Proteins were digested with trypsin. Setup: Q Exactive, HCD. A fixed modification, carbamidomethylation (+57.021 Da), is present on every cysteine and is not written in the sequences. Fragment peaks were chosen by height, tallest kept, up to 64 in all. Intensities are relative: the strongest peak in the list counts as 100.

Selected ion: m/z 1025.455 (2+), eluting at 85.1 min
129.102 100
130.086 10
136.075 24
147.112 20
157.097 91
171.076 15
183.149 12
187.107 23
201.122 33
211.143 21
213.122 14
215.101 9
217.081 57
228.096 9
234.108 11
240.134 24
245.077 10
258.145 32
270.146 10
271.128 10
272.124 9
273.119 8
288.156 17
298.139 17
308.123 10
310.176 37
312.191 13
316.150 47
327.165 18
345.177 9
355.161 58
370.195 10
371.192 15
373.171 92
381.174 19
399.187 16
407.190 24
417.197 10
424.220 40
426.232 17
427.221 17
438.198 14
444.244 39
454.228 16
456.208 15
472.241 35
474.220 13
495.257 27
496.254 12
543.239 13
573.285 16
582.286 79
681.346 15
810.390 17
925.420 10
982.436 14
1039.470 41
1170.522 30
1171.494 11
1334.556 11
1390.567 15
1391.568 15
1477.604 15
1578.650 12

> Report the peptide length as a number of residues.
Peptide length = 20 residues.

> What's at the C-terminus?
K, that is, lysine.

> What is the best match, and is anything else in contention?
GVTDVTSGYMGGDEVSANYK (0.99)

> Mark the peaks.
- a(2), 129.102
- b(4), 373.171
- b(2), 157.097
- y(5), 582.286
- b(4)-H2O, 355.161
- internal TD, 217.081
- internal VTD, 316.150
- y(10), 1039.470
- y(3), 424.220
- a(5), 444.244
- y(2), 310.176
- b(5), 472.241
- internal VT, 201.122
- b(3), 258.145
- y(11), 1170.522
- y(4), 495.257
- y(3)-NH3, 407.190
- imm. Y, 136.075
- b(3)-H2O, 240.134
- internal VS, 187.107
- y(1), 147.112
- internal VTS, 288.156
- y(7), 810.390
- internal VTD-H2O, 298.139
- b(5)-H2O, 454.228
- b(6), 573.285
- y(14), 1477.604
- y(6), 681.346
- y(9), 982.436
- y(15), 1578.650
- internal DE, 245.077
- internal VTS-H2O, 270.146
- y(8), 925.420
- y(1)-NH3, 130.086
- internal TDVT, 417.197
- internal SGY, 308.123
- internal DV, 215.101
- a(4), 345.177
- internal SAN, 273.119

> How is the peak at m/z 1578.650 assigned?
Identity of m/z 1578.650: y(15) - the last 15 residues (TSGYMGGDEVSANYK), charge 1+.

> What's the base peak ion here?
The ion a(2) accounts for m/z 129.102: the first 2 residues (GV), charge 1+, minus CO.

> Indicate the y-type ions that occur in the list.
y1, y2, y3, y4, y5, y6, y7, y8, y9, y10, y11, y14 and y15.